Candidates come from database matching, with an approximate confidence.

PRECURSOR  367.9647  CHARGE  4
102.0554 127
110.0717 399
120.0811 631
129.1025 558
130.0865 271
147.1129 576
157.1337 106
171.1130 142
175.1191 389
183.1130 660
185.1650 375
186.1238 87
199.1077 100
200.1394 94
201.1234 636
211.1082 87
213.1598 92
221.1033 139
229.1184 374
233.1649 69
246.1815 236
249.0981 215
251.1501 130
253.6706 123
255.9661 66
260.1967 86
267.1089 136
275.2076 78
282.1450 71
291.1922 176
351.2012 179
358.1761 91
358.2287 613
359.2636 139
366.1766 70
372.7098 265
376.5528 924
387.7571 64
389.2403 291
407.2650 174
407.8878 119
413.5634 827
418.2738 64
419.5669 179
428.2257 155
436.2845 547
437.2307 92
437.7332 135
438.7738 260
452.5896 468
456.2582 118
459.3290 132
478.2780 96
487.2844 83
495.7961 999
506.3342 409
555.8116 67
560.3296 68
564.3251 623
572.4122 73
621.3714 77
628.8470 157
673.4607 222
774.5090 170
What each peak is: 102.0554: Imm-E, 110.0717: Imm-H, 120.0811: Imm-F, 175.1191: y1, 185.1650: a2, 213.1598: b2, 366.1766: internal VEH, 376.5528: y9+++, 389.2403: y6++, 419.5669: y10+++, 438.7738: y7++, 452.5896: y11+++, 487.2844: y8-NH3++, 495.7961: y8++, 555.8116: y9-NH3++, 560.3296: y4-NH3, 564.3251: y9++, 628.8470: y10++
Interpretation: LVEHNVSIFVRR (0.99)
Modifications: none; Monoisotopic mass: 1467.8310 Da; Precursor mass error: -0.9 ppm; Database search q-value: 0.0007; Observed mass: 1467.830 Da; Order not shown by the fragments: S7-R11
Probable second peptide in the scan: LDPTTIALKK, charge 3, m/z 367.23; its peaks: 147.1129: y1, 229.1184: b2, 275.2076: y2, 459.3290: y4, 572.4122: y5, 673.4607: y6, 774.5090: y7

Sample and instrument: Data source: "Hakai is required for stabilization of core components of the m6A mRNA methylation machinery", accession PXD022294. Sample from Drosophila melanogaster. Peptides were generated by digestion with trypsin. Mass spectrometer Q Exactive Plus, fragmentation HCD.